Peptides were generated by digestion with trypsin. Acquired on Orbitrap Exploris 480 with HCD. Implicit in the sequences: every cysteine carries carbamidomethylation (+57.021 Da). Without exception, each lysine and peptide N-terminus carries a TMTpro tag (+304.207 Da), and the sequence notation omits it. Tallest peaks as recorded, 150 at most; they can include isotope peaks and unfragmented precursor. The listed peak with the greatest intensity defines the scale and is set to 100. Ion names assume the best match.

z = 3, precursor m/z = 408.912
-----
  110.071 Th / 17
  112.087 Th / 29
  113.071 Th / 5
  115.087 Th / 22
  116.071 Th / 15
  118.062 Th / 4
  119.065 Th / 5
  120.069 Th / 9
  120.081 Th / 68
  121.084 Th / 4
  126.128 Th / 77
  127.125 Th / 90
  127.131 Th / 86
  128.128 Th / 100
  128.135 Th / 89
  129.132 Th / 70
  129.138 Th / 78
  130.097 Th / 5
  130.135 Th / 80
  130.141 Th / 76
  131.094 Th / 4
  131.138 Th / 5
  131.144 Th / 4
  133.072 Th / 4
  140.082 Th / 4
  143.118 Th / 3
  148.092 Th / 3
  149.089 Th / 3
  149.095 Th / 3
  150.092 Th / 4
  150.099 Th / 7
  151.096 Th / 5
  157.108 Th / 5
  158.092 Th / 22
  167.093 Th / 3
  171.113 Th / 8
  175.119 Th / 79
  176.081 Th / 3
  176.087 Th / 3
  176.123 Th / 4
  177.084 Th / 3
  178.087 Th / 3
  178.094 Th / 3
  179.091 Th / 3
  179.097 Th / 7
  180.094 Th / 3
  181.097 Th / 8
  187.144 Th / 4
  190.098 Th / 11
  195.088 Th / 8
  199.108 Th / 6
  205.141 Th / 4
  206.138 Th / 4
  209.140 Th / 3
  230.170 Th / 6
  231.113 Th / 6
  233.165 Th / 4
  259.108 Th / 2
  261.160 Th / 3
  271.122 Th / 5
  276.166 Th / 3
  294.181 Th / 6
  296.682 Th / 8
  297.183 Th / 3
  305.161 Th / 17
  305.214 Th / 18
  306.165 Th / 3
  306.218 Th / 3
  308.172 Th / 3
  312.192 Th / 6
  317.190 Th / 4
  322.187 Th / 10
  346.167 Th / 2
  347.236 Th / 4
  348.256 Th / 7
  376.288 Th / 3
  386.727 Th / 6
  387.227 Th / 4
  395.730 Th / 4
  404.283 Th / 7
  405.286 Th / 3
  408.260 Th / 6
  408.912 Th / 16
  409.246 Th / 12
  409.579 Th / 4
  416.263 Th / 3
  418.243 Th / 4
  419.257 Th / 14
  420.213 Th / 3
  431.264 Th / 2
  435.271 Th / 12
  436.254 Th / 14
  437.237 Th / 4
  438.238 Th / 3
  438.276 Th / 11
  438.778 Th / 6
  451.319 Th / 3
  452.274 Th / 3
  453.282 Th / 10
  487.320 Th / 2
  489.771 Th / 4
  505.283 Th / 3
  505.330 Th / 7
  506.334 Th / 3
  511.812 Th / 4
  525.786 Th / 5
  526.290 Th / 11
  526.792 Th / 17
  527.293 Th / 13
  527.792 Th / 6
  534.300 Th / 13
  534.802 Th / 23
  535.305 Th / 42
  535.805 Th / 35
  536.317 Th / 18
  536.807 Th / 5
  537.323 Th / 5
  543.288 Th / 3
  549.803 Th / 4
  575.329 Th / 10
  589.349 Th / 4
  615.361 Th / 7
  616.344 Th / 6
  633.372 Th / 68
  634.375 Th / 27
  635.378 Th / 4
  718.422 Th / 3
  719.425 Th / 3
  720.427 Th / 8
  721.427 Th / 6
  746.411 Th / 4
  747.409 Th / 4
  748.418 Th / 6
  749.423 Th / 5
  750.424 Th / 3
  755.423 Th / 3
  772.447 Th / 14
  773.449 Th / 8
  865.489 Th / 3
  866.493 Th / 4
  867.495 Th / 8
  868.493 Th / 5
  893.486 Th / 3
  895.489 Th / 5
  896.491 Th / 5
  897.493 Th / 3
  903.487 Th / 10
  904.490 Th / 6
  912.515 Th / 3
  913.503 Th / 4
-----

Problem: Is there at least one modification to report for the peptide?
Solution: No reportable modification.

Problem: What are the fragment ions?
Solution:
- 175.119: y1
- 322.187: y2
- 435.271: y3
- 536.317: y4
- 633.372: y5
- 317.190: y5(2+)
- 436.254: b1
- 296.682: b2(2+)
- 395.730: b4(2+)
- 452.274: b5(2+)
- 157.108: y1-18
- 158.092: y1-17
- 305.161: y2-17
- 418.243: y3-17
- 615.361: y5-18
- 616.344: y5-17
- 575.329: b2-17
- 772.447: b4-18
- 386.727: b4-18(2+)
- 408.912: precursor(3+)
- 171.113: int PT-28
- 181.097: int PT-18
- 199.108: int PT
- 233.165: int LF-28
- 261.160: int LF
- 294.181: int PTL-18
- 312.192: int PTL
- 112.087: Imm-R-17
- 120.081: Imm-F
- 305.214: whole tag
- 126.128: tag reporter
- 127.125: tag reporter
- 127.131: tag reporter
- 128.128: tag reporter
- 128.135: tag reporter
- 129.132: tag reporter
- 129.138: tag reporter
- 130.135: tag reporter
- 130.141: tag reporter
- 131.138: tag reporter
- 131.144: tag reporter
- 121.084: Imm-F isotope
- 176.123: y1 isotope
- 297.183: b2(2+) isotope
- 306.165: y2-17 isotope
- 306.218: whole tag isotope
- 387.227: b4-18(2+) isotope
- 409.246: precursor(3+) isotope
- 409.579: precursor(3+) 2nd isotope
- 537.323: y4 isotope
- 634.375: y5 isotope
- 635.378: y5 2nd isotope
- 773.449: b4-18 isotope

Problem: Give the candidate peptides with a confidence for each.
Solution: MRPTLFR
Reliability: 0.99